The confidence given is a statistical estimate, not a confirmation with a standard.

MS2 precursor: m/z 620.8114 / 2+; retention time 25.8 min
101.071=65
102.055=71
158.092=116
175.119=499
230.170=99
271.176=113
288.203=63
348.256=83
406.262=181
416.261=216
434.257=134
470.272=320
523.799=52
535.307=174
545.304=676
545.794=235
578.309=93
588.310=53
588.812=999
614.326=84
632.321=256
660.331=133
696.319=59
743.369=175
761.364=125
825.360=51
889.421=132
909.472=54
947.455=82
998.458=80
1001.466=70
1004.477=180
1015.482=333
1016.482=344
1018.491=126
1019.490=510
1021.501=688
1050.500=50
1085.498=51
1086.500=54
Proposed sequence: (+304.21)-EM(+15.99)DEQIR - 0.99
PTMs: a TMTpro tag on the N-terminus and oxidation on M2
Chemical formula: C44[13C]7H86N12[15N]2O19S
Precursor mass error: -0.6 ppm
Intensity explained: 52%
Fragment ions:
101.071=65 "imm Q"
102.055=71 "imm E"
158.092=116 "y1-17"
175.119=499 "y1"
230.170=99 "?"
271.176=113 "y2-17"
288.203=63 "y2"
348.256=83 "?"
406.262=181 "a1"
416.261=216 "y3"
434.257=134 "b1"
470.272=320 "?"
523.799=52 "?"
535.307=174 "?"
545.304=676 "y4"
545.794=235 "?"
578.309=93 "?"
588.310=53 "?"
588.812=999 "prec-64^2+"
614.326=84 "?"
632.321=256 "b3-64"
660.331=133 "y5"
696.319=59 "b3"
743.369=175 "y6-64"
761.364=125 "b4-64"
825.360=51 "b4"
889.421=132 "b5-64"
909.472=54 "?"
947.455=82 "?"
998.458=80 "?"
1001.466=70 "?"
1004.477=180 "?"
1015.482=333 "?"
1016.482=344 "?"
1018.491=126 "?"
1019.490=510 "?"
1021.501=688 "?"
1050.500=50 "?"
1085.498=51 "?"
1086.500=54 "?"

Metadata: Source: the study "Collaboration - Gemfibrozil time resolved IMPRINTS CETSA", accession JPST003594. Sample organism: Homo sapiens. For digestion, trypsin was used. Fragmentation: HCD; instrument: Q Exactive.